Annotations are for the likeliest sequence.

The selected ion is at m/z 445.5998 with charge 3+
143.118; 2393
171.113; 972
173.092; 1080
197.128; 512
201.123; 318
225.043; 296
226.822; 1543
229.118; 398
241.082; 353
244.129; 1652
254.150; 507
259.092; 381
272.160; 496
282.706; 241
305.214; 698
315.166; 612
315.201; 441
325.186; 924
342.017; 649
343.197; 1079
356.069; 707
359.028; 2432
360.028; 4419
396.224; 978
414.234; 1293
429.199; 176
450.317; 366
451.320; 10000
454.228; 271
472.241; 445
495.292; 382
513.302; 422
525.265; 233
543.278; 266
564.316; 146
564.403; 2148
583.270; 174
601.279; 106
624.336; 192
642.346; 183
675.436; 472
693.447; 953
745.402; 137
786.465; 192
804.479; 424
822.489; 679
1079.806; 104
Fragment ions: a2 143.12 | b2 171.11 | internal TA 173.09 | internal VT 201.12 | internal VE 229.12 | internal EE-H2O 241.08 | internal TAA 244.13 | b3-H2O 254.15 | internal EE 259.09 | b3 272.16 | y2 2+ 282.71 | cleaved tag 305.21 | a4 315.20 | b4-H2O 325.19 | b4 343.20 | b5-H2O 396.22 | b5 414.23 | internal AVEE 429.20 | y1 451.32 | b6-H2O 495.29 | b6 513.30 | y2 564.40 | b7-H2O 624.34 | b7 642.35 | y3-H2O 675.44 | y3 693.45 | y4-H2O 804.48 | y4 822.49
Proposed peptide: AVTAAVEELK[+304.2071] (99%)
Calculated mass: 1333.7778 Da
Precursor mass error: -0.2 ppm
Matched intensity: 69%
Bond coverage: 8 of 9
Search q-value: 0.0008
Precursor neutral mass: 1333.778 Da
Stretches of unproven order: A1-V2

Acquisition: Digest: trypsin. Source instrument: Orbitrap Fusion Lumos.